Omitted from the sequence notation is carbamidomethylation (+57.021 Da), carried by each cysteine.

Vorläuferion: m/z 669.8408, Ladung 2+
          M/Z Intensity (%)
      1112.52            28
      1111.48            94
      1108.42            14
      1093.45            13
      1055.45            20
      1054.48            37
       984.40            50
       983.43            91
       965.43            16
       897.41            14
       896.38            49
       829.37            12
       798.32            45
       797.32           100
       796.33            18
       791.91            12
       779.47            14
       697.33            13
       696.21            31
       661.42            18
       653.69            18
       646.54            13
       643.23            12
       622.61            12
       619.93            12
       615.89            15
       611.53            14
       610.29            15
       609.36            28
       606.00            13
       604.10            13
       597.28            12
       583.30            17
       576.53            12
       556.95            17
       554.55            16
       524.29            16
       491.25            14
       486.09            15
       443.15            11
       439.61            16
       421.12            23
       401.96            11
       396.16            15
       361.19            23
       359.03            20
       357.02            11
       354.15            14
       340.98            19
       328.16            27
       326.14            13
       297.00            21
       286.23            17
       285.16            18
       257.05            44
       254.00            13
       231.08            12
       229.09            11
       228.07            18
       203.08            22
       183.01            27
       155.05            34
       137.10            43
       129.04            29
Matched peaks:
m/z 129.04: b2+
m/z 137.10: y1-H2O+
m/z 155.05: y1+
m/z 228.07: b3+
m/z 257.05: a4+
m/z 285.16: b4+
m/z 328.16: a5+
m/z 421.12: y3+
m/z 443.15: b6+
m/z 524.29: b7-H2O+
m/z 609.36: y5+
m/z 610.29: y5+ iso1
m/z 643.23: b8+
m/z 696.21: y6+
m/z 697.33: y6+ iso1
m/z 797.32: y7+
m/z 798.32: y7+ iso1
m/z 896.38: y8+
m/z 897.41: y8+ iso1
m/z 965.43: y9-H2O+
m/z 983.43: y9+
m/z 984.40: y9+ iso1
m/z 1054.48: y10+
m/z 1093.45: y11-H2O+
m/z 1111.48: y11+
m/z 1112.52: y11+ iso1
Candidates:
1. GAVGASVTSSTHEK[+8.0142]	very strong
Modifications: a heavy SILAC label on K14
Chemical formula: C48[13C]6H91N15[15N]2O22
Calculated monoisotopic mass: 1337.6667 Da
Mass error: +0.3 ppm
Source protein: DNA-directed RNA polymerase III subunit RPC2 (POLR3B, Q9NW08)
Measured neutral mass: 1337.667 Da

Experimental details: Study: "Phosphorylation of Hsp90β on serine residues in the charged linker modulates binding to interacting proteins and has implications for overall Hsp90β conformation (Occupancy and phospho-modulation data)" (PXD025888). The material is from Homo sapiens. Acquired on Orbitrap Fusion. Fragment tolerance: 0.5 m/z.